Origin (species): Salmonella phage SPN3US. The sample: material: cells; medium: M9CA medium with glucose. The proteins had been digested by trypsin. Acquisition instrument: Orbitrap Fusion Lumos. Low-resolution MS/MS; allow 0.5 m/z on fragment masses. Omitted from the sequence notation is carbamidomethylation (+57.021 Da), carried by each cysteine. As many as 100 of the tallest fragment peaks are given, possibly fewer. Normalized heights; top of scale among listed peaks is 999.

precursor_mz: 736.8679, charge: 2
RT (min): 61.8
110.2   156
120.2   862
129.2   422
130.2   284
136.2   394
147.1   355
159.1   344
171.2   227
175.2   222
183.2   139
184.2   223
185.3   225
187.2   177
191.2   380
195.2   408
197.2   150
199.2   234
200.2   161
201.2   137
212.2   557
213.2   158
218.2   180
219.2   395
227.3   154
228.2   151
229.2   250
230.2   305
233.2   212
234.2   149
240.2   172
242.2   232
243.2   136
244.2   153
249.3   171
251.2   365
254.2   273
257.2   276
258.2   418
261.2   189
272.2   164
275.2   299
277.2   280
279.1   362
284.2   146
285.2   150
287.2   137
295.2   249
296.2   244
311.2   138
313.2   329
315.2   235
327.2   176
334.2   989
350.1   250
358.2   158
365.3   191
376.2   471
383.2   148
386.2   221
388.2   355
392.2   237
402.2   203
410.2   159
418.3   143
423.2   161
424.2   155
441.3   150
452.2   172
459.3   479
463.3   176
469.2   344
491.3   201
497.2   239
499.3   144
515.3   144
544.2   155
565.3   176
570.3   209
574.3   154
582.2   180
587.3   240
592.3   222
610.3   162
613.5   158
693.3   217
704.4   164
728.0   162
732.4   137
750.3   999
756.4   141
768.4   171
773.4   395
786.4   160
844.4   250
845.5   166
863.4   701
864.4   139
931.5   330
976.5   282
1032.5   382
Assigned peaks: 147.1 -> y1 | 218.2 -> y2 | 376.2 -> y4 | 491.3 -> y5 | 693.3 -> y7 | 750.3 -> y8 | 863.4 -> y9 | 976.5 -> y10 | 570.3 -> y11(2+) | 219.2 -> b2 | 334.2 -> b3 | 497.2 -> b4 | 610.3 -> b5 | 129.2 -> y1-H2O | 358.2 -> y4-H2O | 574.3 -> y6-H2O | 732.4 -> y8-H2O | 191.2 -> a2 | 469.2 -> a4 | 592.3 -> y6 or b5-H2O | 728.0 -> prec-H2O(2+) | 136.2 -> Y immonium | 864.4 -> y9+i
Peptide: FADYLLGTTDGTAK 99%
Modified residues: none
Chemical formula: C66H101N15O23
Monoisotopic mass: 1471.7195 Da
Mass error: +1.2 ppm
Intensity explained: 31%
Measured neutral mass: 1471.721 Da